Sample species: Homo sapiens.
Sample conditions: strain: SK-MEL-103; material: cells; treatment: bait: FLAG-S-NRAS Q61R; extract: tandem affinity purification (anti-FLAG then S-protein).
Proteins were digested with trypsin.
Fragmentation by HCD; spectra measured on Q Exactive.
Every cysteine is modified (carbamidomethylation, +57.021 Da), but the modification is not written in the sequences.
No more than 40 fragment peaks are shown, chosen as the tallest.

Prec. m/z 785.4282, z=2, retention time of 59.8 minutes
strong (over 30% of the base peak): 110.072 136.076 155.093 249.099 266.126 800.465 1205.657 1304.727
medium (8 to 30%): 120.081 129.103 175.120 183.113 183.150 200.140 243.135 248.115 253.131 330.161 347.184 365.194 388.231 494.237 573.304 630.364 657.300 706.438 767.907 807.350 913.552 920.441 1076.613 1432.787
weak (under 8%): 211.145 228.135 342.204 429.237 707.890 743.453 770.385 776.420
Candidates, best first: {"HQVEYLGLLENVR": "99%"}
Modified residues: none
Formula: C70H112N20O21
Precursor mass error: +6.8 ppm
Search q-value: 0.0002
Protein: Unconventional myosin-Id (MYO1D, O94832)
Protein positions: 608-620
Measured neutral mass: 1568.842 Da
Stretches of unproven order: G7-L8, L9-E10, N11-V12
Fragment annotation:
110.072  imm. H
136.076  imm. Y
175.120  y1
200.140  internal QV-28
228.135  internal QV
243.135  internal LE
248.115  b2-18
249.099  b2-17
266.126  b2
347.184  b3-18
365.194  b3
388.231  y3
494.237  b4
630.364  y5
657.300  b5
707.890  y12-18^2+
770.385  b6
776.420  precursor-18^2+
800.465  y7
913.552  y8
1076.613  y9
1205.657  y10
1304.727  y11
1432.787  y12